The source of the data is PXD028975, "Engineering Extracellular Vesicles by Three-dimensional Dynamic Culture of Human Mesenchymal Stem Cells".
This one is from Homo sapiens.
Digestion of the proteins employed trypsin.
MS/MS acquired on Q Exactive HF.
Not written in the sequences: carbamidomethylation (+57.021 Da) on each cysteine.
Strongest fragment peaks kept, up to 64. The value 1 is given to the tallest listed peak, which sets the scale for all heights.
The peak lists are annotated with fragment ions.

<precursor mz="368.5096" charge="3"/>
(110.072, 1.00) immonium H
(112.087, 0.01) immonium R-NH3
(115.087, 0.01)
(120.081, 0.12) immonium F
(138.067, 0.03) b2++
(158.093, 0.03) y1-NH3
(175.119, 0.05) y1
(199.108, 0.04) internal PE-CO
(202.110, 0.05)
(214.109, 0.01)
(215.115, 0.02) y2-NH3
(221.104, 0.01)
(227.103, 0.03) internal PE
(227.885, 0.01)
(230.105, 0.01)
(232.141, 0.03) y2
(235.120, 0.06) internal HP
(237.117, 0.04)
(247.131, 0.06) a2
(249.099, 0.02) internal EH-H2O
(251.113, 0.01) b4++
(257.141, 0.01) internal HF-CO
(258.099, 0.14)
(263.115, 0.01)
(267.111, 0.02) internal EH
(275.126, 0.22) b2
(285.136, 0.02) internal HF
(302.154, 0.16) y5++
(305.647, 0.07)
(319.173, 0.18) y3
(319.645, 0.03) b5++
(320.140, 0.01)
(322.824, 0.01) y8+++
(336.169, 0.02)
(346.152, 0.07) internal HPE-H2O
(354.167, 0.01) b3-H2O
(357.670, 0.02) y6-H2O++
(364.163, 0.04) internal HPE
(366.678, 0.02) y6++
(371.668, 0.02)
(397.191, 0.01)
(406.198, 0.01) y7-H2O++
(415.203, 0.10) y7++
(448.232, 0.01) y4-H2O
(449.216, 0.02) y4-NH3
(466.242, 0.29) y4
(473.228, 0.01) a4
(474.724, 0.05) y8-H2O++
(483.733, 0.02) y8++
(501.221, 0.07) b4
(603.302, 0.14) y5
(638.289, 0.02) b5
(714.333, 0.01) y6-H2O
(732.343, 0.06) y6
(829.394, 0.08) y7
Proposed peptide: HHPEHFSGR
Confidence: 90%
Also possible: none close
Mass error: +1.2 ppm | Share of listed intensity explained: 88% | Observed mass: 1102.507 Da